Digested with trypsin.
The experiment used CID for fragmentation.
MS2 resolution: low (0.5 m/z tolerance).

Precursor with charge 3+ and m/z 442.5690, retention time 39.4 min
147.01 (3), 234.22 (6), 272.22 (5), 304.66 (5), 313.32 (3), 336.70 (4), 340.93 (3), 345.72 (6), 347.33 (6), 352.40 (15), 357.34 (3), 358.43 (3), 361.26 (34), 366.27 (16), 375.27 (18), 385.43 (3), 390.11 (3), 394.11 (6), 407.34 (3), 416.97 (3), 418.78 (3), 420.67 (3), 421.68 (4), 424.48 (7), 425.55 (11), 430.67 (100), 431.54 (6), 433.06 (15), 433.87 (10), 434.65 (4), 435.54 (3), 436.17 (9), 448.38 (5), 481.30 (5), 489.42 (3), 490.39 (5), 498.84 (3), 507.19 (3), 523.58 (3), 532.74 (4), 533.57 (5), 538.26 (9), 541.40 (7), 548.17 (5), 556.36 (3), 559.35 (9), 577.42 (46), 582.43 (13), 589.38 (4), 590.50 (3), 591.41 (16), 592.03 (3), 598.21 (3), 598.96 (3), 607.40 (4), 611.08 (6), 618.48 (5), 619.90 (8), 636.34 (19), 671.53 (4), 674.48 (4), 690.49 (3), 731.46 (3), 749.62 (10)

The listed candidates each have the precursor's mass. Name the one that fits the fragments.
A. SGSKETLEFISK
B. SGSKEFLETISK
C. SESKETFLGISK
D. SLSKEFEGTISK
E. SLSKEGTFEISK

B, namely SGSKEFLETISK.

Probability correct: 99%
Identified fragments:
b8-H2O(2+) 430.67
y5 577.42
b6 636.34
b7(2+) 375.27
y10(2+) 591.41
y5-H2O 559.35
y11(2+) 619.90
y2 234.22
y3 347.33
y4 448.38
y6 690.49